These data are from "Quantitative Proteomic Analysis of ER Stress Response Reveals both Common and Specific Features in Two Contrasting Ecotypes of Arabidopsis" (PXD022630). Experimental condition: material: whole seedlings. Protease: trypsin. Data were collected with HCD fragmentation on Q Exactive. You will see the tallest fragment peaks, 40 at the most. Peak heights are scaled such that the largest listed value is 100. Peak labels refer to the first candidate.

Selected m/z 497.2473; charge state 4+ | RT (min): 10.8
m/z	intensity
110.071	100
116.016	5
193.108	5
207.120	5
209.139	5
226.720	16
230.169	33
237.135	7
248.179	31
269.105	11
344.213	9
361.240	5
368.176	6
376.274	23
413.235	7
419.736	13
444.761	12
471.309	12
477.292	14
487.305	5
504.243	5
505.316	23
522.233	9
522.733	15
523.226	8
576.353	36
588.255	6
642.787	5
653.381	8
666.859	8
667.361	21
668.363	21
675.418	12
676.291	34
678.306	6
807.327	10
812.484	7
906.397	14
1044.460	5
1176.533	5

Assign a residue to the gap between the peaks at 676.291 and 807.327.
The gap comes to 131.036. The residue that fits is methionine (M), residue mass 131.040.

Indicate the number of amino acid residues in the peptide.
13 amino acid residues.

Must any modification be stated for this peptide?
Yes. To report: a TMT 6/10/11-plex tag on the N-terminus, carbamidomethylation on C2 and a TMT 6/10/11-plex tag on K13.

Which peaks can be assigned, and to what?
376.274 y1 +K[TMT6plex]
505.316 y2 +E
576.353 y3 +A
675.418 y4 +V
812.484 y5 +H
344.213 b1 +[TMT6plex]-N
504.243 b2 +C[Carbamidomethyl]
676.291 b4 +GD
807.327 b5 +M
906.397 b6 +V
522.233 b7++ +H
487.305 y2-H2O
209.139 int(VH-CO)
237.135 int(VH)
269.105 int(HM)
368.176 int(MVH)
110.071 immonium H
230.169 whole tag

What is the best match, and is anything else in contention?
[TMT6plex]-NC[Carbamidomethyl]GDMVHMHVAEK[TMT6plex]
Match confidence: confident, 99%

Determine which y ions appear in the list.
y1, y2, y3, y4 and y5.